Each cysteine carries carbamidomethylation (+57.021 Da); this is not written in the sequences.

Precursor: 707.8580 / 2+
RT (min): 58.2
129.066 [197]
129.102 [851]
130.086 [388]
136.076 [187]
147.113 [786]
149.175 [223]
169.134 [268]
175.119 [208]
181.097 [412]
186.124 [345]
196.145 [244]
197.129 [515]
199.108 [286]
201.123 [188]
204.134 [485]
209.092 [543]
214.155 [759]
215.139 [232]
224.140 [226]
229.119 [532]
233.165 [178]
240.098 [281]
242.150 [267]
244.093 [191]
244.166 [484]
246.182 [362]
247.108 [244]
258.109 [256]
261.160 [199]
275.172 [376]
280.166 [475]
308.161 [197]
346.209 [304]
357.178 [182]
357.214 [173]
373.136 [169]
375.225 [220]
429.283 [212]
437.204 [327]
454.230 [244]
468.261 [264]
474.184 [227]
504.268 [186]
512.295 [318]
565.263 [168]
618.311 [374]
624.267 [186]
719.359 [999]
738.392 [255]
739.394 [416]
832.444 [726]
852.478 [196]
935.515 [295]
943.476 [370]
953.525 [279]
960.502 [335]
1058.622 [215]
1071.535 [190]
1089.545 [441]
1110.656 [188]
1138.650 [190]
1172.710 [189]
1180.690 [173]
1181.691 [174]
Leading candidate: EPVEQLTNEEVK (high, 99%)
Chemical formula: C60H99N15O24
Calculated monoisotopic mass: 1413.6987 Da
Precursor error: +1.9 ppm
Share of listed intensity explained: 43%
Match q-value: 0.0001
Protein's organism: Fusobacterium nucleatum
Measured neutral mass: 1413.701 Da
Order taken from the database: E1-V3
Fragment ions: [(147.113, "y1"), (246.182, "y2"), (375.225, "y3"), (504.268, "y4"), (618.311, "y5"), (719.359, "y6"), (832.444, "y7"), (960.502, "y8"), (1089.545, "y9"), (129.102, "y1-H2O"), (130.086, "y1-NH3"), (357.214, "y3-H2O"), (943.476, "y8-NH3"), (1071.535, "y9-H2O"), (209.092, "b2-H2O"), (308.161, "b3-H2O"), (437.204, "b4-H2O"), (565.263, "b5-H2O"), (199.108, "a2"), (357.178, "internal VEQ"), (373.136, "internal NEE"), (454.230, "internal PVEQ"), (474.184, "internal TNEE")]

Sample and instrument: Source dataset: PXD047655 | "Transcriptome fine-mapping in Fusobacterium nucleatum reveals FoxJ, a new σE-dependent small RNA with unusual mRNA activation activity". The analysed material came from Fusobacterium nucleatum subsp. nucleatum ATCC 23726. Conditions of this sample: strain: ATCC 23726; material: cells; genome: NZ_CP028109.1. Cleaved with trypsin. MS/MS on Orbitrap Fusion, fragmentation by HCD.